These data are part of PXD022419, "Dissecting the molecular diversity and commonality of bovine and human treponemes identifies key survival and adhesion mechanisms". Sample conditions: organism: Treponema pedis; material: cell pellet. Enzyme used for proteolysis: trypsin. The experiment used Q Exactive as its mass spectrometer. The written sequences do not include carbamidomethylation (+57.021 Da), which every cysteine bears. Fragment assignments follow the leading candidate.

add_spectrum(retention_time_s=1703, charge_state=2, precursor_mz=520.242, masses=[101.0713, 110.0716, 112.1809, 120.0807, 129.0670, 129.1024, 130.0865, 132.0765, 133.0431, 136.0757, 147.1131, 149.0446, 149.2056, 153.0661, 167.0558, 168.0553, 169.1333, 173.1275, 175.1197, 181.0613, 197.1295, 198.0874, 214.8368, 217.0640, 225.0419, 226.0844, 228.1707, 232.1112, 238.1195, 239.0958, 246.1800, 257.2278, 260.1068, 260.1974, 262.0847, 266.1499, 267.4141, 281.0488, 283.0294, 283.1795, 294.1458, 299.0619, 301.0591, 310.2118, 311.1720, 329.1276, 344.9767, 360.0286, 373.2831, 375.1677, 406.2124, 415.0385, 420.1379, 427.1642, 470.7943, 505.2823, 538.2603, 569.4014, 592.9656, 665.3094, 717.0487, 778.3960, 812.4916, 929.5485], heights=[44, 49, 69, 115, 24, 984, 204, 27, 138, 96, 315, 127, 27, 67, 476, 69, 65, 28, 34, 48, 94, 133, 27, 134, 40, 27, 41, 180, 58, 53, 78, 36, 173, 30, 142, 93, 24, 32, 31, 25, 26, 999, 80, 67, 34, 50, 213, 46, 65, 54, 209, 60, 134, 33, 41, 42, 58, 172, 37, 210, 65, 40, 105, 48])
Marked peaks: {"147.1131": "y1 +K", "246.1800": "y2 +V", "406.2124": "y3 +C", "505.2823": "y4 +V", "665.3094": "y5 +C", "778.3960": "y6 +I", "262.0847": "b2 +M[+15.9949]N", "375.1677": "b3 +I", "129.1024": "y1-H2O", "130.0865": "y1-NH3", "228.1707": "y2-H2O", "198.0874": "b2-CH4SO", "311.1720": "b3-CH4SO", "133.0431": "C(cam) immonium"}
Proposed peptides:
#1 M[+15.9949]NICVCVK - 99%
Mods: oxidation on M1 | Elemental formula: C41H74N12O13S3 | Matched intensity: 36% | Source protein: Electron transfer flavoproteinalpha/beta-subunit (TPE_1252, S5ZMC3) | Residues: 1-8 | Order taken from the database: M1-N2